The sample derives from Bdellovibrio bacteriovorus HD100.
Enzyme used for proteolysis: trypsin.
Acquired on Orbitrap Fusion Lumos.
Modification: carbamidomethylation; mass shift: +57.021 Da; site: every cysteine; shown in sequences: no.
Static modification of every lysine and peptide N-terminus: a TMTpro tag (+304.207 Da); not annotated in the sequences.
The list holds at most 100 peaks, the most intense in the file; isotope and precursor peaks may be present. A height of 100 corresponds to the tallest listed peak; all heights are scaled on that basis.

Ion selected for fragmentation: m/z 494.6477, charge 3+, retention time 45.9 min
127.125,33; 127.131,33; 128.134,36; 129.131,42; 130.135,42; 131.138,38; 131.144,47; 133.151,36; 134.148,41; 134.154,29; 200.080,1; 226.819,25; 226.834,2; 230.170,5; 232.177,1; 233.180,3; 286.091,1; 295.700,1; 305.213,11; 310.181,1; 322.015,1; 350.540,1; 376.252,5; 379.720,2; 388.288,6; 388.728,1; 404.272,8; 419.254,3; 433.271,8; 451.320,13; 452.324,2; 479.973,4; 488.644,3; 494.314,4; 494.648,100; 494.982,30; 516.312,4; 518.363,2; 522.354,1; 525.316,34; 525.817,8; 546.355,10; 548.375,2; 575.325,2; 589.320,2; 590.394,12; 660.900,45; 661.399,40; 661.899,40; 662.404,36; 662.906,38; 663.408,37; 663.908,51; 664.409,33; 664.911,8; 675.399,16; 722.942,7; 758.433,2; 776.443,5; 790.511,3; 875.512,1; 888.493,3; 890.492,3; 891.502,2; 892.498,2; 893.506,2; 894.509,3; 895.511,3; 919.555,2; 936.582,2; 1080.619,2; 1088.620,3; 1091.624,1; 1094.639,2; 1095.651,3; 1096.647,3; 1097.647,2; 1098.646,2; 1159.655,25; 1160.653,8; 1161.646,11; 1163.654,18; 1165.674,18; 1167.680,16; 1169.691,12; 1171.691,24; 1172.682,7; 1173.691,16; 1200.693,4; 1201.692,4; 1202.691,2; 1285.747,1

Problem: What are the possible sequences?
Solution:
1) AGLETVRK: 99%

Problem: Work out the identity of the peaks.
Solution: [(451.320, "y1"), (404.272, "y4^2"), (936.582, "y5"), (376.252, "b1"), (433.271, "b2"), (546.355, "b3"), (675.399, "b4"), (776.443, "b5"), (875.512, "b6"), (516.312, "b7^2"), (590.394, "y2-17"), (295.700, "y2-17^2"), (790.511, "y4-17"), (919.555, "y5-17"), (758.433, "b5-18"), (518.363, "a3"), (488.644, "precursor-18^3"), (494.648, "precursor^3"), (305.213, "cleaved tag"), (127.125, "reporter"), (127.131, "reporter"), (128.134, "reporter"), (129.131, "reporter"), (130.135, "reporter"), (131.138, "reporter"), (131.144, "reporter"), (133.151, "reporter"), (134.148, "reporter"), (134.154, "reporter"), (452.324, "y1 M+1"), (494.982, "precursor^3 M+1")]

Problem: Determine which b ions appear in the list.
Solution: b1, b2, b3, b4, b5, b6 and b7.

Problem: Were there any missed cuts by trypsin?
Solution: 1 missed, following R7.